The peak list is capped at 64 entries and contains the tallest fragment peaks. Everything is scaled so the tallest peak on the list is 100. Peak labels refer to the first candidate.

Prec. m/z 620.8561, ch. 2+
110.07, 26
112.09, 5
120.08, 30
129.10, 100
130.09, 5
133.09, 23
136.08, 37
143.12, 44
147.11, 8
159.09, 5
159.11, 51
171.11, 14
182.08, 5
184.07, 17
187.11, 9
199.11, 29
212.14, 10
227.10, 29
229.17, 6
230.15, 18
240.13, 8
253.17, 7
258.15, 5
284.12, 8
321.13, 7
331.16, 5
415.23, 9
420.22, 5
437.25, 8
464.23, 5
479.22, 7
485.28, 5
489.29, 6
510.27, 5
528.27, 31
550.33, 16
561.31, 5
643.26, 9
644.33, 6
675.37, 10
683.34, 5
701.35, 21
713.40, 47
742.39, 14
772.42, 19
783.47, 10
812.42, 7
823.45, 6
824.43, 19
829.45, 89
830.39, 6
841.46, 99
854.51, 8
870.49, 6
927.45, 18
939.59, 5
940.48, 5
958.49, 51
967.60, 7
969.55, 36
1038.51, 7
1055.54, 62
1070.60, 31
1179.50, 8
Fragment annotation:
112.09 → imm R-NH3
136.08 → imm Y
143.12 → a2
171.11 → b2
420.22 → y3-NH3
437.25 → y3
485.28 → y7^2
550.33 → y4
561.31 → int(QYLR)
713.40 → y5
824.43 → y6-NH3
841.46 → y6
969.55 → y7
1070.60 → y8
Likeliest peptide: GLTKQYLRYV
ID confidence: firm
Not ruled out: none in contention
Mods: none; Formula: C58H93N15O15; Precursor error: +0.1 ppm; Backbone bonds with an ion: 6 of 9; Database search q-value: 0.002; Source protein: WD repeat-containing protein 3 (WDR3, Q9UNX4); Location: 2-11; Protein's organism: Homo sapiens
Probably co-isolated: SVPEGPWWRK, 2+, precursor 621.32. Ions: y1 147.11, b2 187.11, y3 489.29, y4 675.37, y5 772.42, y6 829.45, y7 958.49, y8 1055.54

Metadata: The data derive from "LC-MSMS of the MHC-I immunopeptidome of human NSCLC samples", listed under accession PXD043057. Sample species: Homo sapiens. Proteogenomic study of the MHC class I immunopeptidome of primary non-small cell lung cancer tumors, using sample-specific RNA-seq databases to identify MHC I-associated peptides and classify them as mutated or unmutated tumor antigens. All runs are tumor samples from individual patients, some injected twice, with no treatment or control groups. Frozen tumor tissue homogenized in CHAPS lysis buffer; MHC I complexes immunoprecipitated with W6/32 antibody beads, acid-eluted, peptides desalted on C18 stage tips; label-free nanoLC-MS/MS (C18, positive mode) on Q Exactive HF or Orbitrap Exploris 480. Recorded for this sample: material: lung tumor tissue; clinical group: non-small cell lung carcinoma; extract: MHC class I immunoprecipitation (W6/32), eluted peptides. No protease digestion was performed before the peptides were measured.